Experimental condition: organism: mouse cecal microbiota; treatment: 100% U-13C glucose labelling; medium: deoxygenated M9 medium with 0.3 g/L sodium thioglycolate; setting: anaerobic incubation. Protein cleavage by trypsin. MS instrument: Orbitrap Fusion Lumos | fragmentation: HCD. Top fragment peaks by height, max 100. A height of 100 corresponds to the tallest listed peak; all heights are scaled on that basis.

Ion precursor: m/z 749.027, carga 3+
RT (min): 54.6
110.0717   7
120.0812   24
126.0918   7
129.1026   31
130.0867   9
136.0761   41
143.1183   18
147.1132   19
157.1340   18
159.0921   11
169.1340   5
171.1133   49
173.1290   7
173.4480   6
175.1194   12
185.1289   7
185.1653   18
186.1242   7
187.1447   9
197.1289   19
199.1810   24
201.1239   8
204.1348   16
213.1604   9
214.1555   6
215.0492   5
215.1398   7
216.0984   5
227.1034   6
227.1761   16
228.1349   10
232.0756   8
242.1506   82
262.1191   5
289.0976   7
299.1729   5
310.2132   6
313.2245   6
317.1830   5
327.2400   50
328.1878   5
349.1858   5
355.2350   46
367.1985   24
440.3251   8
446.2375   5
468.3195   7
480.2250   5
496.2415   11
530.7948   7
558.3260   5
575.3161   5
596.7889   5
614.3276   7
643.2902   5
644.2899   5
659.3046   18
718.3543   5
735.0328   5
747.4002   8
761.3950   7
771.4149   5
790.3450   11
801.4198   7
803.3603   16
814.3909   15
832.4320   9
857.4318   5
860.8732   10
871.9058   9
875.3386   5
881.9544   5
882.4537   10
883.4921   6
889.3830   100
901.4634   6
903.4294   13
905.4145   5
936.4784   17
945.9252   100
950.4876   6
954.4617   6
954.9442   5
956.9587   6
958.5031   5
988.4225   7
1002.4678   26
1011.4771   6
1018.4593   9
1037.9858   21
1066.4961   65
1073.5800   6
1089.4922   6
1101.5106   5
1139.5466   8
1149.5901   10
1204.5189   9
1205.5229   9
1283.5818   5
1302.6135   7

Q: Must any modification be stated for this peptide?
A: No modifications to list.

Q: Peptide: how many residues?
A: Its length is 21 residues.

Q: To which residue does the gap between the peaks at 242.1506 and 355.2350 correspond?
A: The spacing of 113.0844 matches leucine or isoleucine (L/I), whose residue mass is 113.0841.

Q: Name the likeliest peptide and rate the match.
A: IGAIIGDASDKDADLMYEYGK - 0.99

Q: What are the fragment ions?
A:
- y(1), 147.1132
- y(2), 204.1348
- y(3), 367.1985
- y(4), 496.2415
- y(5), 659.3046
- y(6), 790.3450
- y(7), 903.4294
- y(8), 1018.4593
- y(9), 1089.4922
- y(10), 1204.5189
- y(14)(2+), 803.3603
- y(15)(2+), 860.8732
- y(16)(2+), 889.3830
- y(17)(2+), 945.9252
- y(18)(2+), 1002.4678
- y(19)(2+), 1037.9858
- y(20)(2+), 1066.4961
- b(2), 171.1133
- b(3), 242.1506
- b(4), 355.2350
- b(5), 468.3195
- y(1)-H2O, 129.1026
- y(1)-NH3, 130.0867
- y(2)-H2O, 186.1242
- y(3)-H2O, 349.1858
- a(2), 143.1183
- a(3), 214.1555
- a(4), 327.2400
- a(5), 440.3251
- internal-AI-CO, 157.1340
- internal-AI, 185.1289
- internal-II-CO, 199.1810
- internal-II, 227.1761
- immonium Y, 136.0761
- y(10)+i, 1205.5229

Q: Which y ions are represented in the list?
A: y1, y2, y3, y4, y5, y6, y7, y8, y9, y10, y14, y15, y16, y17, y18, y19 and y20.

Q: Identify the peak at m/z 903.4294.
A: The peak at m/z 903.4294 is assigned to y(7), which represents the last 7 residues (LMYEYGK), charge 1+.

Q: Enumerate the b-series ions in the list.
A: b2, b3, b4 and b5.